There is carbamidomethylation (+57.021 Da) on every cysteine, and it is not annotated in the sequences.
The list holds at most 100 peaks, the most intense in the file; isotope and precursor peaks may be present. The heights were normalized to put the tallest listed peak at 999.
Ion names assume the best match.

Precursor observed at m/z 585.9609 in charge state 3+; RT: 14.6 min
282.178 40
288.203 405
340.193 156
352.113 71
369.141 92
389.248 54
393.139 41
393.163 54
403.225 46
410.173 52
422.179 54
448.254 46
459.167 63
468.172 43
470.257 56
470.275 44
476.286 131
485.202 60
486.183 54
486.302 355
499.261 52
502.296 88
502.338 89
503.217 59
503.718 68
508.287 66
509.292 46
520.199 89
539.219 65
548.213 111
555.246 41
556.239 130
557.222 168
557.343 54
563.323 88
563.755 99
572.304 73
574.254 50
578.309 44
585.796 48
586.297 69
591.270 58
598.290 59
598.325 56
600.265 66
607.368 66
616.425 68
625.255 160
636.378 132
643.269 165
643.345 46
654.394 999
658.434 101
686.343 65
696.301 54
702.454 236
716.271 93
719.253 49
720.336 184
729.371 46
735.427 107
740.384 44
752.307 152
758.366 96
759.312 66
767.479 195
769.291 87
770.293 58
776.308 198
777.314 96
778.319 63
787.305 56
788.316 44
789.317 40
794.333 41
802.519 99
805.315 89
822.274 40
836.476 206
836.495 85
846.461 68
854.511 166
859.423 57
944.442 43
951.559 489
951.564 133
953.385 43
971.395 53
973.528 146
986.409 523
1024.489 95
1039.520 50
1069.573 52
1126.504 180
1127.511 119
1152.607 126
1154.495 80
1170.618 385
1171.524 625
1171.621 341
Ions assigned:
y(3) +NKK: 389.25
y(4) +P: 486.30
y(5) +A: 557.34
y(6) +P: 654.39
y(7) +L: 767.48
y(8) +S: 854.51
y(9) +P: 951.56
y(9)^2+: 476.29
b(6): 574.25
b(8) +CA: 805.32
y(8)-H2O: 836.50
b(5)-H2O: 485.20
b(5)-NH3: 486.18
b(6)-H2O: 556.24
b(6)-NH3: 557.22
b(7)-H2O: 716.27
b(8)-H2O: 787.31
b(10)-H2O: 971.40
int PAPNK: 508.29
int PSLPAP: 563.32
int PAPNK isotope: 509.29
Suggested sequence: QESTGACAPSLPAPNKK (prob. 99%)
Backbone bonds with an ion: 8 of 16; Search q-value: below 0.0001; Protein match: Cingulin-like protein 1 (Cgnl1, Q6AW69); Residues: 473-489; Neutral mass: 1754.861 Da; Order not shown by the fragments: Q1-A6, C7-A8, N15-K17

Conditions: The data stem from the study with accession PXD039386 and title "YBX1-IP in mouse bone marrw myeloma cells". The sample was prepared from Mus musculus. Cell lysis, YBX1 immunoprecipitation, SDS-PAGE, in-gel reduction (DTT), alkylation (iodoacetamide) and trypsin digestion, peptide extraction with acetonitrile/formic acid; LC-MS/MS on Q Exactive HF. Recorded for this sample: material: bone marrow myeloma cells; treatment: immunoprecipitation with anti-YBX1 antibody; extract: YBX1 immunoprecipitate, in-gel trypsin digest. Digest: trypsin. Note that the data were acquired on Q Exactive HF with CID fragmentation.